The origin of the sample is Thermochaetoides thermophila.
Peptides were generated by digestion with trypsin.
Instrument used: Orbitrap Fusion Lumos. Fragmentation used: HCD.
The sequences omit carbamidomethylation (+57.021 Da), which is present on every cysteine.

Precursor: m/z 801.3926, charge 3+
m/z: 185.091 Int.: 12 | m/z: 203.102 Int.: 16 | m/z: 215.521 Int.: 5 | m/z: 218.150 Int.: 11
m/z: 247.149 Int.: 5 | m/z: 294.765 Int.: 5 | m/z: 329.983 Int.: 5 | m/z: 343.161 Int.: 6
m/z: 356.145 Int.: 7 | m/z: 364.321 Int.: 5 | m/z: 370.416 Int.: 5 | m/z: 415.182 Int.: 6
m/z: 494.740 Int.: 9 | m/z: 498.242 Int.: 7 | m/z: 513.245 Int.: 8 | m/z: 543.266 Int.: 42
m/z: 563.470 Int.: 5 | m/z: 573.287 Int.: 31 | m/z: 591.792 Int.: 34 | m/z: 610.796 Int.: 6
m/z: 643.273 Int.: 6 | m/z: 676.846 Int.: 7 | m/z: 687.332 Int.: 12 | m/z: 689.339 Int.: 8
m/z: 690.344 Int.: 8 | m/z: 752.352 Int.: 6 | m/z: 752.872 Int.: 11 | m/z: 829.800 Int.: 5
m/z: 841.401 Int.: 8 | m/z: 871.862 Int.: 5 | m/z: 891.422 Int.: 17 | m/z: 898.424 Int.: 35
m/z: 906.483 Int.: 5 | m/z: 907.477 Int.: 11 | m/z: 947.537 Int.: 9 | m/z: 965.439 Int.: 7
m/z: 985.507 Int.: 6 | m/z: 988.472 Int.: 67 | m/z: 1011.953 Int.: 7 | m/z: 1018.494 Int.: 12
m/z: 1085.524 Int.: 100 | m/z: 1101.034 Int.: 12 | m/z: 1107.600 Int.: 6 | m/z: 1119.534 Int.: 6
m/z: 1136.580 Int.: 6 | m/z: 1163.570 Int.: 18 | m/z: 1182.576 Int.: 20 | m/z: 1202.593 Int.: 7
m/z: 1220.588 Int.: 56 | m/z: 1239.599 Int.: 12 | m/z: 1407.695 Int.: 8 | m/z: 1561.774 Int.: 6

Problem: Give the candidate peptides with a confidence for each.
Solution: TTETVTHAGPPAGPPPGFNPEEAK (99%)

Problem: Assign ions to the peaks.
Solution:
b2-H2O 185.09
b2 203.10
y2 218.15
int. PEE 356.15
b4-H2O 415.18
y9^2 494.74
b10^2 498.24
int. PPGFN 513.25
y10^2 543.27
y5 573.29
y11^2 591.79
b13^2 610.80
y6 687.33
b7-H2O 752.35
y15^2 752.87
b8 841.40
y8 891.42
b9 898.42
y9 988.47
y10 1085.52
b23-H2O^2 1119.53
b12 1163.57
y11 1182.58
b13 1220.59
y12 1239.60
y14 1407.70
y16 1561.77

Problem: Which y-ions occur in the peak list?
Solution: y2, y5, y6, y8, y9, y10, y11, y12, y14, y15 and y16.

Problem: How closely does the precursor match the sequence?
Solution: Calc. m/z 801.3923, error +0.4 ppm.

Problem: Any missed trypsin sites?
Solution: No missed cleavages.